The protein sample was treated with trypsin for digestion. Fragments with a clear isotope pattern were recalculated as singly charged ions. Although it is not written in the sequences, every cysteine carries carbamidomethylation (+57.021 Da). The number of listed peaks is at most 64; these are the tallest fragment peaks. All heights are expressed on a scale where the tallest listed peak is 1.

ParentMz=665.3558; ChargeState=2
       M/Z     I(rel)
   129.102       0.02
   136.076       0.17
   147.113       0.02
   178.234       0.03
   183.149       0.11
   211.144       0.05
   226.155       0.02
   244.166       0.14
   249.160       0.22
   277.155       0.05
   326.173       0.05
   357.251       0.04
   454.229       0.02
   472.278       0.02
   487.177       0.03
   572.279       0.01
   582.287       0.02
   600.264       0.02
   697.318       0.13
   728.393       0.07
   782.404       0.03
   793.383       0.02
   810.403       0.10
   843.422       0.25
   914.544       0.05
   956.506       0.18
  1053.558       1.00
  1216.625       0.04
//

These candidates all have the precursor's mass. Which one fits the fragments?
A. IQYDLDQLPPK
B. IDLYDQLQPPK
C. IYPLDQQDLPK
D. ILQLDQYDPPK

Final answer: C, IYPLDQQDLPK. The b and y ions that match come to 3 for A, 3 for B, 10 for C and 3 for D.

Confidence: high, 99%
Peaks accounted for:
y9: 1053.558
y7: 843.422
a2: 249.160
y8: 956.506
imm. Y: 136.076
y2: 244.166
int(PLDQQD): 697.318
int(PL-CO): 183.149
y6: 728.393
int(PL): 211.144
b2: 277.155
int(PLD): 326.173
y10: 1216.625
y3: 357.251
int(DQQD): 487.177
y1-H2O: 129.102
int(PLDQQ): 582.287
y2-H2O: 226.155
y1: 147.113
int(PLDQ): 454.229
y4: 472.278